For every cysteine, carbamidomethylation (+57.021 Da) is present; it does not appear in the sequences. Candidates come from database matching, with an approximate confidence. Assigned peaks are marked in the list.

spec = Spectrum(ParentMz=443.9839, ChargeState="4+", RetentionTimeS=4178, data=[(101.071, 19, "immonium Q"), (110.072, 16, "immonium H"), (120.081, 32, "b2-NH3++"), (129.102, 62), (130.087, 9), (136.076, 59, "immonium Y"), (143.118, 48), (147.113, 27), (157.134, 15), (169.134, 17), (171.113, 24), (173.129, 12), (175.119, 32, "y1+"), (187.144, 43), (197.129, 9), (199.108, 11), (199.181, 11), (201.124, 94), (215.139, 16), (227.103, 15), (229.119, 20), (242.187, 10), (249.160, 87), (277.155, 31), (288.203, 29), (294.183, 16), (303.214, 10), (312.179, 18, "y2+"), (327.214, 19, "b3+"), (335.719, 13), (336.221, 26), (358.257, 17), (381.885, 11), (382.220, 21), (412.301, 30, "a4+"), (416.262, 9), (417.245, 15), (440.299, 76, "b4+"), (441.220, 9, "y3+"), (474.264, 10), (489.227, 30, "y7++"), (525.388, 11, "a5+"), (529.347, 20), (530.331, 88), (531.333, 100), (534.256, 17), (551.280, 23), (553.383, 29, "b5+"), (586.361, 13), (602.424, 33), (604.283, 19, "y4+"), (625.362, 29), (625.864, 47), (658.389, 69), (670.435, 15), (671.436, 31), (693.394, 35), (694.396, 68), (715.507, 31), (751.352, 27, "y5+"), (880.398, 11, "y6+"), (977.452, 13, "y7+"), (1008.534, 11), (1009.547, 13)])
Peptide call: RVALLQDPEFYEHR [secure, 99%]
PTMs: none
Chemical formula: C80H121N23O23
Monoisotopic mass: 1771.9006 Da
Observed mass: 1771.906 Da
Order taken from the database: R1-A3, Q6-D7

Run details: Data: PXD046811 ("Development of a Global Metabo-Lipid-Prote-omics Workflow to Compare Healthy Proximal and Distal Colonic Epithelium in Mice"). Biological source: Mus musculus. Conditions of this sample: genotype: wild type; health: healthy. Proteins were cut into peptides with trypsin. These are HCD spectra acquired on Q Exactive HF-X.